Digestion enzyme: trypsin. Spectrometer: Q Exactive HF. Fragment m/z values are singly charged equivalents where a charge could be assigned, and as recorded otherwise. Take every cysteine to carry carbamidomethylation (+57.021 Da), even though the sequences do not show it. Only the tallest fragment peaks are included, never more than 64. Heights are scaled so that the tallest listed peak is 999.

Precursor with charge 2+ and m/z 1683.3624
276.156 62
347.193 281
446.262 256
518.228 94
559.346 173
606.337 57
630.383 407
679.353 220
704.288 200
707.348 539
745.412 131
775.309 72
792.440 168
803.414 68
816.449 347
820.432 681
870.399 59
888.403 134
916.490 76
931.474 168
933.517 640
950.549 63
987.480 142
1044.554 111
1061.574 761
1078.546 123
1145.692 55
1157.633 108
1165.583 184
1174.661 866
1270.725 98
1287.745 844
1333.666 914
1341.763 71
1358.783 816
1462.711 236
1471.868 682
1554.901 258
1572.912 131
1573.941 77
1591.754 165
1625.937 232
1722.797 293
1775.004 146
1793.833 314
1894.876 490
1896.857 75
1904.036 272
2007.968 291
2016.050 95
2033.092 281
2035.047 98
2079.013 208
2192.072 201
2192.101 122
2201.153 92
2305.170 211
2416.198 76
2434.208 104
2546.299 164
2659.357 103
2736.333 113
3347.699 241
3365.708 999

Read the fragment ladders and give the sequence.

Taking the precursor at m/z 1683.3624 with its charge of 2+, we get a neutral mass of 3364.710 Da.

Reading the y ions from the C-terminus, with water plus a proton (19.018) as the start:
y2 276.156: +257.138 = a mass that would fit E + K, or R + T
y3 347.193: +71.037 = A
y4 446.262: +99.069 = V
y5 559.346: +113.084 = L/I
y6 630.383: +71.037 = A
y7 745.412: +115.029 = D
y8 816.449: +71.037 = A
y9 931.474: +115.025 = D
y10 1078.546: +147.072 = F
y11 1165.583: +87.037 = S
y13 1333.666: +168.083 = a mass that would fit A + P
y14 1462.711: +129.045 = E
y15 1591.754: +129.043 = E
y16 1722.797: +131.043 = M
y17 1793.833: +71.036 = A
y18 1894.876: +101.043 = T
y19 2007.968: +113.092 = L/I
y20 2079.013: +71.045 = A
y22 2305.170: +226.157 = tentatively L/I + L/I
y24 2546.299: +241.129 = a mass that would fit L/I + Q
Beyond the last y ion, up to the whole peptide (MH+): 819.42 = a gap that this step does not resolve

Series: b; read from: N-terminus; start: a proton (1.007):
b? 707.348: +706.341 = a gap that this step does not resolve
b? 820.432: +113.084 = L/I
b? 933.517: +113.085 = L/I
b? 1061.574: +128.057 = Q
b? 1174.661: +113.087 = L/I
b? 1287.745: +113.084 = L/I
b? 1358.783: +71.038 = A
b? 1471.868: +113.085 = L/I
b? 1572.912: +101.044 = T
b? 1775.004: +202.092 = a mass that would fit A + M, or T + T
b? 1904.036: +129.032 = E
b? 2033.092: +129.056 = E

Reading, N- to C-terminus: {706.341}LLQLLALTAMEE{168.083}SFDADALVA{257.138} (unresolved stretches are given as masses). L stands for leucine or isoleucine, which have the same mass.

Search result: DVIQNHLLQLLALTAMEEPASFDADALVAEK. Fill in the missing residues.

The gap of 706.341 is DVIQNH, calculated 706.340.
The gap of 168.083 is PA, calculated 168.090.
The gap of 257.138 is EK, calculated 257.138.
Peptide mass: 3364.722 Da (calculated).

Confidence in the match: 99%
Ion assignments: {"276.156": "y_2 +EK", "347.193": "y_3 +A", "446.262": "y_4 +V", "559.346": "y_5 +L", "630.383": "y_6 +A", "745.412": "y_7 +D", "816.449": "y_8 +A", "931.474": "y_9 +D", "1078.546": "y_10 +F", "1165.583": "y_11 +S", "1333.666": "y_13 +PA", "1462.711": "y_14 +E", "1591.754": "y_15 +E", "1722.797": "y_16 +M", "1793.833": "y_17 +A", "1894.876": "y_18 +T", "2007.968": "y_19 +L", "2079.013": "y_20 +A", "2192.072": "y_21 +L", "2305.170": "y_22 +L", "2546.299": "y_24 +LQ", "707.348": "b_6", "820.432": "b_7 +L", "933.517": "b_8 +L", "1061.574": "b_9 +Q", "1174.661": "b_10 +L", "1287.745": "b_11 +L", "1358.783": "b_12 +A", "1471.868": "b_13 +L", "1572.912": "b_14 +T", "1775.004": "b_16 +AM", "1904.036": "b_17 +E", "2033.092": "b_18 +E", "2201.153": "b_20 +PA", "2416.198": "y_23-NH3", "803.414": "b_7-NH3", "916.490": "b_8-NH3", "1044.554": "b_9-NH3", "1157.633": "b_10-NH3", "1270.725": "b_11-NH3", "1341.763": "b_12-NH3", "1554.901": "b_14-H2O", "1625.937": "b_15-H2O", "2016.050": "b_18-NH3", "679.353": "a_6", "792.440": "a_7", "518.228": "int PASFD"}